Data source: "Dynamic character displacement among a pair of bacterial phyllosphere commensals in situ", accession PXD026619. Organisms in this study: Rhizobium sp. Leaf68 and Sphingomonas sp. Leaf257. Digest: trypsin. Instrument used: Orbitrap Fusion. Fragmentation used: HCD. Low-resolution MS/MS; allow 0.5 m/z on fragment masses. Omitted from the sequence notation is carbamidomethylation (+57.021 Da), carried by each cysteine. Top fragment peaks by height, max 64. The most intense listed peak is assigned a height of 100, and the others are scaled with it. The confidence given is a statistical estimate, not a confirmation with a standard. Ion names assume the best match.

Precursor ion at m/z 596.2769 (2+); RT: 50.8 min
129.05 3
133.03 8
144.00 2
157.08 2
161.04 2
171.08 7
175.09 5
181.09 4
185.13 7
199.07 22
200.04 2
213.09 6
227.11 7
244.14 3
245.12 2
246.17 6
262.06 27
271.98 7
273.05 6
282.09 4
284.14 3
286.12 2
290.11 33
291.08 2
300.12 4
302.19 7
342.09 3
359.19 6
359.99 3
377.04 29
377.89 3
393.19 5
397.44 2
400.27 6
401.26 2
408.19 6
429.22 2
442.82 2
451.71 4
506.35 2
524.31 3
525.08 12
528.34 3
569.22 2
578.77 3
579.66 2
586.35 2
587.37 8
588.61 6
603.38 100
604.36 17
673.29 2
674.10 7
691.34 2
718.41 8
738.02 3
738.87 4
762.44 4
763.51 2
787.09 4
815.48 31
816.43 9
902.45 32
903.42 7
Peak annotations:
175.09 → y1 +R
246.17 → y2 +A
393.19 → y3 +F
506.35 → y4 +L
603.38 → y5 +P
302.19 → y5^2+
718.41 → y6 +D
815.48 → y7 +P
902.45 → y8 +S
451.71 → y8^2+
290.11 → b2 +CE
377.04 → b3 +S
157.08 → y1-H2O
586.35 → y5-NH3
359.19 → b3-H2O
133.03 → a1
262.06 → a2
377.89 → b3 13C
604.36 → y5 13C
816.43 → y7 13C
903.42 → y8 13C
Candidates:
#1 CESPDPLFAR	0.99
Mods: only the fixed ones
Elemental formula: C51H78N14O17S
Cleavages seen: 8 of 9
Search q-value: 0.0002
Measured neutral mass: 1190.539 Da